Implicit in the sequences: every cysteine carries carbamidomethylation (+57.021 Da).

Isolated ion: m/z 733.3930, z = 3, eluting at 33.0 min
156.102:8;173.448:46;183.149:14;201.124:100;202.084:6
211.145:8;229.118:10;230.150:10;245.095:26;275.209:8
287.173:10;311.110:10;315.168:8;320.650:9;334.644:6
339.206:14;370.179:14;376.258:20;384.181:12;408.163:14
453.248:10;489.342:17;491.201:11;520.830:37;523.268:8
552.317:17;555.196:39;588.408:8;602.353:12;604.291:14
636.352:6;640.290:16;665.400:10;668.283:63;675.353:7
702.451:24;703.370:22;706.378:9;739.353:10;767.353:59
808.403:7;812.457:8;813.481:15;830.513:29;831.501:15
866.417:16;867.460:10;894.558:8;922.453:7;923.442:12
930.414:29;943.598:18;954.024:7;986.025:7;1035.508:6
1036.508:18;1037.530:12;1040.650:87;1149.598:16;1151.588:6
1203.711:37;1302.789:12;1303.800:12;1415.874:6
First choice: DIPM[Oxidation]YM[Oxidation]IVYPLQNVITKK
Match confidence: 99%
Modifications: oxidation on M4 and oxidation on M6 | Formula: C101H164N22O28S2 | Error: +2.0 ppm | Cleavages seen: 12 of 17 | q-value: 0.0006 | Measured neutral mass: 2197.157 Da | Order not shown by the fragments: D1-I2, P3-M6
Fragment ions: 201.124 [a2]; 1040.650 [y9]; 668.283 [int PM[Oxidation]YM[Oxidation]I]; 767.353 [int PM[Oxidation]YM[Oxidation]IV]; 555.196 [int PM[Oxidation]YM[Oxidation]]; 520.830 [y9(2+)]; 1203.711 [y10]; 830.513 [y7]; 702.451 [y6]; 376.258 [y3]; 943.598 [y8]; 489.342 [y4]; 552.317 [int PLQNV]; 813.481 [y7-NH3]; 408.163 [int PM[Oxidation]Y]; 339.206 [int PLQ]; 1303.800 [y11 13C]; 602.353 [y10(2+)]; 1302.789 [y11]; 453.248 [int PLQN]; 665.400 [int PLQNVI]; 229.118 [b2]; 588.408 [y5]; 275.209 [y2]; 1415.874 [y12]

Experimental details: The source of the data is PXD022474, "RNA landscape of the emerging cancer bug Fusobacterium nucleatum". Sample source (organism): Fusobacterium nucleatum subsp. nucleatum ATCC 23726. Sample conditions: strain: ATCC 23726. Enzyme: trypsin. The measurements used Orbitrap Fusion as the mass spectrometer and HCD for fragmentation.